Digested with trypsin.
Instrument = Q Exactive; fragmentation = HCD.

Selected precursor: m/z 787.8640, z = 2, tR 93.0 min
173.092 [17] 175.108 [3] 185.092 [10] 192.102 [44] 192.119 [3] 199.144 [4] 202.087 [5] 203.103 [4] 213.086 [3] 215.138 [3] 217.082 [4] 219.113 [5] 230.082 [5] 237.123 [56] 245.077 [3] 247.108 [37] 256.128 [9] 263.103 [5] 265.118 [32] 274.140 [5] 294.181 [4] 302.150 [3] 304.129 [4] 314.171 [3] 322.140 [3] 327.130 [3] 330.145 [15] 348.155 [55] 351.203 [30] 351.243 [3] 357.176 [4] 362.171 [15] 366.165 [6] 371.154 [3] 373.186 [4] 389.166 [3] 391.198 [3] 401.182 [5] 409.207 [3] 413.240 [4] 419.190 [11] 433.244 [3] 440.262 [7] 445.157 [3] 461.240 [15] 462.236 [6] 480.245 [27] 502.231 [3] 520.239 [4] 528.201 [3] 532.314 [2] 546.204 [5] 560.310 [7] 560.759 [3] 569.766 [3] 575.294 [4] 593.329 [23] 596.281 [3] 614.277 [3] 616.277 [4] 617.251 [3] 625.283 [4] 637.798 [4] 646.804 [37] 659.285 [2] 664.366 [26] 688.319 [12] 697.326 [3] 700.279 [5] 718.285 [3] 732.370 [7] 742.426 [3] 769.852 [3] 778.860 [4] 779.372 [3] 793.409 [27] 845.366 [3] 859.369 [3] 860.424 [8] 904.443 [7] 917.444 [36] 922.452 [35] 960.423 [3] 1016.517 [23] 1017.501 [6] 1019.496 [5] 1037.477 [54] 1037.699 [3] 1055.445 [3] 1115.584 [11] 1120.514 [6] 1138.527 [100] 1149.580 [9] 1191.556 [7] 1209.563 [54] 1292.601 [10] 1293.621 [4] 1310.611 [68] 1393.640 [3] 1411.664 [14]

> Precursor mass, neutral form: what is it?
Using (m/z − 1.00728) × 2, the mass is 1573.713 Da.

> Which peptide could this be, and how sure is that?
YTTATDEEALEGFK (99%)

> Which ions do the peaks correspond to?
| m/z | ion |
|---|---|
| 173.092 | int(TA) |
| 175.108 | int(TT-CO) |
| 185.092 | int(TT-H2O) |
| 203.103 | int(TT) |
| 217.082 | int(TD) |
| 237.123 | a2 |
| 245.077 | int(DE) |
| 247.108 | b2-H2O |
| 256.128 | int(TTA-H2O) |
| 265.118 | b2 |
| 274.140 | int(TTA) |
| 294.181 | y2 |
| 314.171 | int(EAL) |
| 348.155 | b3-H2O |
| 351.203 | y3 |
| 366.165 | b3 |
| 389.166 | int(TATD) |
| 419.190 | b4-H2O |
| 445.157 | int(DEEA) |
| 462.236 | y4-H2O |
| 480.245 | y4 |
| 520.239 | b5-H2O |
| 560.759 | y10-H2O^2 |
| 569.766 | y10^2 |
| 593.329 | y5 |
| 596.281 | y11-H2O^2 |
| 646.804 | y12-H2O^2 |
| 664.366 | y6 |
| 697.326 | y13-H2O^2 |
| 778.860 | precursor-H2O^2 |
| 793.409 | y7 |
| 904.443 | y8-H2O |
| 922.452 | y8 |
| 1037.477 | y9 |
| 1120.514 | y10-H2O |
| 1138.527 | y10 |
| 1191.556 | y11-H2O |
| 1209.563 | y11 |
| 1292.601 | y12-H2O |
| 1310.611 | y12 |
| 1393.640 | y13-H2O |
| 1411.664 | y13 |